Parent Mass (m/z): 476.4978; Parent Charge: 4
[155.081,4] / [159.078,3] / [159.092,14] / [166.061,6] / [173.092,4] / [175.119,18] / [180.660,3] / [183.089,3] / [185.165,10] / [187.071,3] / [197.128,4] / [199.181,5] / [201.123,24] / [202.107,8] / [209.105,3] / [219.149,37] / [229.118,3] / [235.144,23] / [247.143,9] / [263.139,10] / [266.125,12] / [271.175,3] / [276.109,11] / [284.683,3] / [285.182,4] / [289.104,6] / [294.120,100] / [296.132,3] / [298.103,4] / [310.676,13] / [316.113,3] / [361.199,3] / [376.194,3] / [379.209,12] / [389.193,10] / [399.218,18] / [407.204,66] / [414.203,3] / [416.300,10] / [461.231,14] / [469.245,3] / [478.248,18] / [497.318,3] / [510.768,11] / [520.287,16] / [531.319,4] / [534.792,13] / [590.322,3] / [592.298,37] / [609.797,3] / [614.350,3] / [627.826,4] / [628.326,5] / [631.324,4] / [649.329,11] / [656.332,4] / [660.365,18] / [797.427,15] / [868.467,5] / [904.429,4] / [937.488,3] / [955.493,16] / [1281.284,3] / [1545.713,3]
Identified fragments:
416.300 y3
531.319 y4
660.365 y5
797.427 y6
399.218 y6^2+
868.467 y7
955.493 y8
478.248 y8^2+
534.792 y9^2+
592.298 y10^2+
627.826 y11^2+
166.061 b1
294.120 b2
407.204 b3
520.287 b4
649.329 b5
937.488 y8-18
469.245 y8-18^2+
276.109 b2-18
389.193 b3-18
631.324 b5-18
266.125 a2
379.209 a3
187.071 AD internal
201.123 IS internal
209.105 AH internal
229.118 DI internal
298.103 EAD-18 internal
316.113 EAD internal
628.326 y11^2+ M+1
Match: [+27.9949]-HQLLEADISAHEDRLK
Confidence: high, 85%
Modifications: formylation on the N-terminus
Intensity explained: 65%
Bond coverage: 13 of 15
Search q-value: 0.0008
Protein: Spectrin alpha chain, non-erythrocytic 1 (Sptan1, P16546)
Position in protein: 1700-1715
Organism: Mus musculus
Residues the ladder does not order: R14-K16

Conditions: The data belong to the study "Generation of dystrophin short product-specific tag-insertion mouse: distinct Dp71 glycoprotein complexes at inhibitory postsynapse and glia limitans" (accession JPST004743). Derived from Mus musculus. Anti-HA immunoprecipitation of Dp71 complexes from adult mouse brain tissue; LC-MS/MS on a Q Exactive. Enzyme: trypsin. Fragmentation was carried out by HCD, with Q Exactive as the instrument.